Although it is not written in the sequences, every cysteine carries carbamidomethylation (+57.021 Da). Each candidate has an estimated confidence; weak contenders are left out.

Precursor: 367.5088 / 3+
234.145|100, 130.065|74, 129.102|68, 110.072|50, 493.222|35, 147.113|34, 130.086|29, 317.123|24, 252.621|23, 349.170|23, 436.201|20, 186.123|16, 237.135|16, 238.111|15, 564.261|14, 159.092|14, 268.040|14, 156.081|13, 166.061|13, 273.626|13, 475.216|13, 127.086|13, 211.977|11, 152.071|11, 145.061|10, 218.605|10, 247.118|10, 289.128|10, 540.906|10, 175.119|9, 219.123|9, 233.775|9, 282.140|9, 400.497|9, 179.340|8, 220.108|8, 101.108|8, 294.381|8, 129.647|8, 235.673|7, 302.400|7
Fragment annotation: y1 +K at 147.11; y2 +S at 234.15; y3 +D at 349.17; y4 +S at 436.20; y4^2+ at 218.61; y5 +G at 493.22; y5^2+ at 247.12; y6 +A at 564.26; y1-18 at 129.10; y1-17 at 130.09; y5-18 at 475.22; y5-18^2+ at 238.11; y6-18^2+ at 273.63; a2 at 186.12; internal GS at 145.06; internal VH at 237.14; immonium K at 101.11; immonium H at 110.07; immonium W at 159.09
Proposed peptide: NVHWAGSDSK 99%
PTMs: none
Molecular formula: C47H69N15O16
Explained intensity: 62%
Cleavages seen: 6 of 9
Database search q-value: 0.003
Measured neutral mass: 1099.505 Da

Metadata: Proteins were proteolysed with trypsin. Spectra from Q Exactive HF, fragmentation method HCD.